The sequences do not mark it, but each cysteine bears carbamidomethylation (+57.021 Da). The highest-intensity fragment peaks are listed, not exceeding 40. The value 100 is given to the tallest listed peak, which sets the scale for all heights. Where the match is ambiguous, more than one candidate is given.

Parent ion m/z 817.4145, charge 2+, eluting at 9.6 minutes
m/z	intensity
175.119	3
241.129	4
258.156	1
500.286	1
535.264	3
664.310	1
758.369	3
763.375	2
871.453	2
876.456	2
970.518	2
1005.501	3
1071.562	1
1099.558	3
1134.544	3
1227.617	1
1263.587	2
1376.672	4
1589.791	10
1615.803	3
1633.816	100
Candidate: TRLEEEIVEQTMR (confident)
PTMs: none
Chemical formula: C67H116N20O25S
Monoisotopic mass: 1632.8141 Da
Precursor mass error: +0.2 ppm
Matched intensity: 92%
Cleavages seen: 10 of 12
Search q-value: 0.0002
Residues whose order the peaks leave open: T1-R2, T11-M12
Fragment matches: 175.119 is y1; 241.129 is b2-NH3; 258.156 is b2; 500.286 is b4; 535.264 is y4; 664.310 is y5; 758.369 is b6; 763.375 is y6; 871.453 is b7; 876.456 is y7; 970.518 is b8; 1005.501 is y8; 1071.562 is a9; 1099.558 is b9; 1134.544 is y9; 1227.617 is b10; 1263.587 is y10; 1376.672 is y11; 1633.816 is precursor

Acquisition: For digestion, trypsin was used. Measurements were performed with Orbitrap Fusion Lumos as the instrument.